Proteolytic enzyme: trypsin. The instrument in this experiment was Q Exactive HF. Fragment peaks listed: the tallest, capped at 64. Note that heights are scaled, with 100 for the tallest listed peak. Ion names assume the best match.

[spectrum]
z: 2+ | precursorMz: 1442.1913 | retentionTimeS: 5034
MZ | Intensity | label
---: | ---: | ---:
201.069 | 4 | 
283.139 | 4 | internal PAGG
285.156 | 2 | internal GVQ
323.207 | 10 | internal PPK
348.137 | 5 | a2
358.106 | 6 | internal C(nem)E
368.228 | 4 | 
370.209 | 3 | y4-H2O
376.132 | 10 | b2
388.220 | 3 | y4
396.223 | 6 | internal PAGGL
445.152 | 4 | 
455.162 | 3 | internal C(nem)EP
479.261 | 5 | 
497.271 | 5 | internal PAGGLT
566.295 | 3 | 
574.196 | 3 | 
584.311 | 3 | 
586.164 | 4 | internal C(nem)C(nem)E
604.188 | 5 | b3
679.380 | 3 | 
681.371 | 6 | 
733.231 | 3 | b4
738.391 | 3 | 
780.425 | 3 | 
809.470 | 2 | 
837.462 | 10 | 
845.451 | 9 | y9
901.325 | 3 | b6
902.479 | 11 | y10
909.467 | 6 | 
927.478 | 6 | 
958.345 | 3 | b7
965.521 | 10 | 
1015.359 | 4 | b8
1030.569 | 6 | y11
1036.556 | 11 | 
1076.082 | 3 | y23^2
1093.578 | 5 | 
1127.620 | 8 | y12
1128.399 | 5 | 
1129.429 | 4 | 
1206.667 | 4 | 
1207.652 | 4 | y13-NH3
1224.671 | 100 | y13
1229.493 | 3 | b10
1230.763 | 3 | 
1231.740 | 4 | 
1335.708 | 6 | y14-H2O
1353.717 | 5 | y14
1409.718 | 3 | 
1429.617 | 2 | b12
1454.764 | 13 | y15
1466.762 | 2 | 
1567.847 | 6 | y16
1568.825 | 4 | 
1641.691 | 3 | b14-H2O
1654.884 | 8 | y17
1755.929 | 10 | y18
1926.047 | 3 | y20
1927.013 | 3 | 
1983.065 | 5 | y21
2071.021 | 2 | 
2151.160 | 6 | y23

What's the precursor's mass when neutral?
Neutral mass: 2882.368 Da; formula: (m/z − 1.00728) × 2.

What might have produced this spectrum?
- FC(nem)C(nem)EPAGGLTSLTEPPKGPGFGVQAGL (99%)

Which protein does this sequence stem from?
NADH dehydrogenase [ubiquinone] flavoprotein 2, mitochondrial (Ndufv2, P19234), residues 222 to 248.

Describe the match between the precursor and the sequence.
Error in ppm: +2.1 (calculated m/z 1442.1882).

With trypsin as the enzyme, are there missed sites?
The count is 1, after K17.